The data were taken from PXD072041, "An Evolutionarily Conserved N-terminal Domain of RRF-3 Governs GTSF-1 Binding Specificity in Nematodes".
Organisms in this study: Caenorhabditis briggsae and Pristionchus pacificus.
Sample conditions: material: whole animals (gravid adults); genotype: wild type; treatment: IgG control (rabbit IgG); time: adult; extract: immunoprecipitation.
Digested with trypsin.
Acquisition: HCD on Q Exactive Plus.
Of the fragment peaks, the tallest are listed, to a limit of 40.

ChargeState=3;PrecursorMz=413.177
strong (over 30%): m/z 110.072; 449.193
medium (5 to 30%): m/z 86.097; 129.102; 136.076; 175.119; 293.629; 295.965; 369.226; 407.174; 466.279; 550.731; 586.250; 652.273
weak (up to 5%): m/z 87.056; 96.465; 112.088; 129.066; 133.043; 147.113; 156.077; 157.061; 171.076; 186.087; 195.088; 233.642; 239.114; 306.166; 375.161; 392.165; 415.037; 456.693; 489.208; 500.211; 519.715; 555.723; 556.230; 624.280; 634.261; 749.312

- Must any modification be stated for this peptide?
  Yes, the following: carbamidomethylation on C9.

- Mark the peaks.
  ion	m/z
y1 +R	175.119
y4 +GGC[Carbamidomethyl]	449.193
y5 +H	586.250
y5(2+)	293.629
y6 +Y	749.312
y6(2+)	375.161
y7(2+) +Y	456.693
y8(2+) +S	500.211
y9(2+) +T	550.731
b2 +HT	239.114
b4 +SY	489.208
b5 +Y	652.273
b5-H2O	634.261
a5	624.280
parent-H2O(3+)	407.174
int HG	195.088
immonium H	110.072
immonium R-NH3	112.088
immonium C(cam)	133.043
immonium Y	136.076

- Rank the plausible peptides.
  HTSYYHGGC[Carbamidomethyl]R (prob. 0.99)

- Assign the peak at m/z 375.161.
  Ion: y6(2+). m/z: 375.161. Corresponds to the last 6 residues (YHGGCR), charge 2+.

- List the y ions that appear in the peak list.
  y1, y4, y5, y6, y7, y8 and y9.

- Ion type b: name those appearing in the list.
  b2, b4 and b5.